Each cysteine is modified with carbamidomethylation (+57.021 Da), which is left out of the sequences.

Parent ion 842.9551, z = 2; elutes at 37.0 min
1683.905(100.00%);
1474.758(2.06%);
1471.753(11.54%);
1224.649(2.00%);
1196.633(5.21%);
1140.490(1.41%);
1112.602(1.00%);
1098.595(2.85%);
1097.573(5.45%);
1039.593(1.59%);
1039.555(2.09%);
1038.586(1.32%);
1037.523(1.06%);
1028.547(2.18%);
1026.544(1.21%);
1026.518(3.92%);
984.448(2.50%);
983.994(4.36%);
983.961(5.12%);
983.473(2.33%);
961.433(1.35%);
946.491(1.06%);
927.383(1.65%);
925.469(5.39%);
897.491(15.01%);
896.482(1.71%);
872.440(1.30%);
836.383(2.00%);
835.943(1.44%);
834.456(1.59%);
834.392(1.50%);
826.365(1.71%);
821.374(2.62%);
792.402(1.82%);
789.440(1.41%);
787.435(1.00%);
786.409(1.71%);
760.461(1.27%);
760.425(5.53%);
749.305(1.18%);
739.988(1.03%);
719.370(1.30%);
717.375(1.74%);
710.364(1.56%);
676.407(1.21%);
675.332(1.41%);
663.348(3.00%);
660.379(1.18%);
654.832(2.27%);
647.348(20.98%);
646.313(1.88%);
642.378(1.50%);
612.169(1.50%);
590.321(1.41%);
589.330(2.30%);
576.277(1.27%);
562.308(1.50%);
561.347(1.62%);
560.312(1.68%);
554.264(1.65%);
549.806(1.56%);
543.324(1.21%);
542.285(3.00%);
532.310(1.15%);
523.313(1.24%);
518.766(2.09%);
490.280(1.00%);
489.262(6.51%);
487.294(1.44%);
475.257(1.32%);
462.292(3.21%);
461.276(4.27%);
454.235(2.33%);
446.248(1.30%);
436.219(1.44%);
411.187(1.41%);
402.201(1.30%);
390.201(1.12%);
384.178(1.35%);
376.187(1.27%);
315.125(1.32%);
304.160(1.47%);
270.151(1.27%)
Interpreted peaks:
| m/z | ion |
|---|---|
| 590.32 | y5 |
| 647.35 | y6 +G |
| 760.43 | y7 +L |
| 897.49 | y8 +H |
| 1026.54 | y9 +Q[+0.9840] |
| 1097.57 | y10 +A |
| 1196.63 | y11 +V |
| 663.35 | y12^2 +E |
| 786.41 | y14^2 +VF |
| 489.26 | b4 |
| 925.47 | b8 |
| 654.83 | y12-NH3^2 |
| 454.24 | b8-H2O^2 |
| 461.28 | a4 |
| 834.46 | parent-NH3^2 |
| 376.19 | internal VFE |
| 475.26 | internal VFEV |
Possible identities: {"LVFEVAQ[+0.9840]HLGQSTVR": "99%"}
PTMs: deamidation on Q7
Chemical formula: C75H121N21O23
Calculated monoisotopic mass: 1683.8944 Da
Error: +0.7 ppm
Bonds covered: 9 of 14
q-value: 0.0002
From protein: ATP synthase subunit beta (atpD, Q9A2V9)
Protein positions: 101-115
Taxon: Caulobacter vibrioides
Stretches of unproven order: V2-F3, Q11-R15

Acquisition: This one is from Caulobacter vibrioides NA1000. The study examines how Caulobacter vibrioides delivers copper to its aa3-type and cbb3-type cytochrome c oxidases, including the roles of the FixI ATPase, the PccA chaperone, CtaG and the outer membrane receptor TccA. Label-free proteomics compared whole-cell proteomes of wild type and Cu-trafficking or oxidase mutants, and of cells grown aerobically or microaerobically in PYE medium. Sample conditions: strain: NA1000; material: whole cells. Cleaved with trypsin. MS/MS acquired on timsTOF Pro.